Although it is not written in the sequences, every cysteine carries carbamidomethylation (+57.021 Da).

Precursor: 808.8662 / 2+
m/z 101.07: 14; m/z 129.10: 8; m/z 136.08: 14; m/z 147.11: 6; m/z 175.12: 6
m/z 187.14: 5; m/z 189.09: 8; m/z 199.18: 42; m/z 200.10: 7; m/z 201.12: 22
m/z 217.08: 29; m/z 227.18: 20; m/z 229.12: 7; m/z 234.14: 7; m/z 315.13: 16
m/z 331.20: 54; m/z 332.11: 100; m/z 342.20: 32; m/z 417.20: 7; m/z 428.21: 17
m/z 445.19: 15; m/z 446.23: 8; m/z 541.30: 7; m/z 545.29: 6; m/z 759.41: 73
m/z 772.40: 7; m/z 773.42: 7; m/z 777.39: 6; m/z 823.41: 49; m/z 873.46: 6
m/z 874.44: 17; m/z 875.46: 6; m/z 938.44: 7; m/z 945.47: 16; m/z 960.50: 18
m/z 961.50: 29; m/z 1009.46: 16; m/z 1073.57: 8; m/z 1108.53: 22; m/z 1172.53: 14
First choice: SEDIYADPAAYVM[+15.9949]R, almost certain, 99%
Formula: C70H105N17O25S
Calculated mass: 1615.7188 Da
Precursor error: -0.6 ppm
Share of listed intensity explained: 45%
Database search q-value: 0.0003
From protein: Pleckstrin homology domain-containing family A member 6 (PLEKHA6, Q9Y2H5)
Residues: 488-501
Species: Homo sapiens
Measured neutral mass: 1615.718 Da
Stretches of unproven order: S1-E2, Y5-A6, P8-M13
Ions assigned:
  136.08 immonium Y
  175.12 y1
  189.09 a2
  217.08 b2
  332.11 b3
  417.20 a4
  445.19 b4
  759.41 y7-CH4SO
  823.41 y7
  874.44 y8-CH4SO
  938.44 y8
  1172.53 y10

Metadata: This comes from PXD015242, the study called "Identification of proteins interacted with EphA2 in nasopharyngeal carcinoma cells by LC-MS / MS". Source organism: Homo sapiens. Experimental condition: strain: 5-8F nasopharyngeal carcinoma cell line; material: cell lysate; health: nasopharyngeal carcinoma; extract: anti-EphA2 co-immunoprecipitate, SDS-PAGE in-gel tryptic digest. Protease used: trypsin. Fragmentation by HCD; spectra measured on Q Exactive.